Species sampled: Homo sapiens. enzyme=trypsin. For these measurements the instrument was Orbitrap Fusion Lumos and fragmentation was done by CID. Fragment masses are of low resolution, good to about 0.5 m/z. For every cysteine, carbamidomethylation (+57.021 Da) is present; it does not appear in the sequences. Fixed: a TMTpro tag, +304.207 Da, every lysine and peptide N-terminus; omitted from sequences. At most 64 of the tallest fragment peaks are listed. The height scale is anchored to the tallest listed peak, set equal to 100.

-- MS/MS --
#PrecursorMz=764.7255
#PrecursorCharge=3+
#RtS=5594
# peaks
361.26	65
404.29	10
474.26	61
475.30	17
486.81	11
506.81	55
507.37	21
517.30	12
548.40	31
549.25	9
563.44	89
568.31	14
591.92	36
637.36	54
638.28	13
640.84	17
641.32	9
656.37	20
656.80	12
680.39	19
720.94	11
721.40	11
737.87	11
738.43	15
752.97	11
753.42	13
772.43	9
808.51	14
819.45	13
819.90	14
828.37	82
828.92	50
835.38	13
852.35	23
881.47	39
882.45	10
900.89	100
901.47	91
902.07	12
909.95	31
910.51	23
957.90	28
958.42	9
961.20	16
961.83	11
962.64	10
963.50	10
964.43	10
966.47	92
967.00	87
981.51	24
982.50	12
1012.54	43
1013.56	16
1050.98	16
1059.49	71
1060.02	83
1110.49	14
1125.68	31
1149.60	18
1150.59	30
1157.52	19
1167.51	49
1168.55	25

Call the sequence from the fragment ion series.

Precursor m/z 764.7255 at 3+ works out to 2291.155 Da neutral mass.

Reading from the C-terminal end, the y series starts at water plus a proton (19.018):
y2 361.26: +342.24 = a mass that would fit R + W
y3 474.26: +113.00 = L/I
y4 637.36: +163.10 = Y
y5 738.43: +101.07 = T
y6 852.35: +113.92 = N
y7 981.51: +129.16 = E
y8 1110.49: +128.98 = E
y9 1167.51: +57.02 = G
From the final y ion to the full peptide (MH+): 1124.65 = an open gap

b ladder as read from the N-terminus, with a proton (1.007) as the base:
b1 404.29: +403.28 = V with the terminal +304.21
b2 517.30: +113.01 = L/I
b3 680.39: +163.09 = Y
b5 881.47: +201.08 = a mass that would fit N + S
b6 1012.54: +131.07 = M
b7 1125.68: +113.14 = L/I

From these steps alone: VLY[201.08]MLGEENTYL[342.24]. L is written for L/I.

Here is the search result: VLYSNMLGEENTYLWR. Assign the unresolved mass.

201.08 = SN (calculated 201.075)
342.24 = WR (calculated 342.180)
Whole peptide: calculated 2291.158 Da, measured 2291.155.

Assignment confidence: almost certain, 99%
What each peak is: 361.26 [y2], 404.29 [b1], 474.26 [y3], 475.30 [y3 iso1], 517.30 [b2], 591.92 [b8 2+], 637.36 [y4], 638.28 [y4 iso1], 640.84 [y10 2+], 656.37 [b9 2+], 680.39 [b3], 720.94 [b10 2+], 738.43 [y5], 819.45 [b12-H2O 2+], 828.37 [b12 2+], 835.38 [y6-NH3], 852.35 [y6], 881.47 [b5], 882.45 [b5 iso1], 900.89 [b13-H2O 2+], 909.95 [b13 2+], 964.43 [y7-NH3], 966.47 [b14 2+], 981.51 [y7], 982.50 [y7 iso1], 1012.54 [b6], 1013.56 [b6 iso1], 1060.02 [b15 2+], 1110.49 [y8], 1125.68 [b7], 1167.51 [y9], 1168.55 [y9 iso1]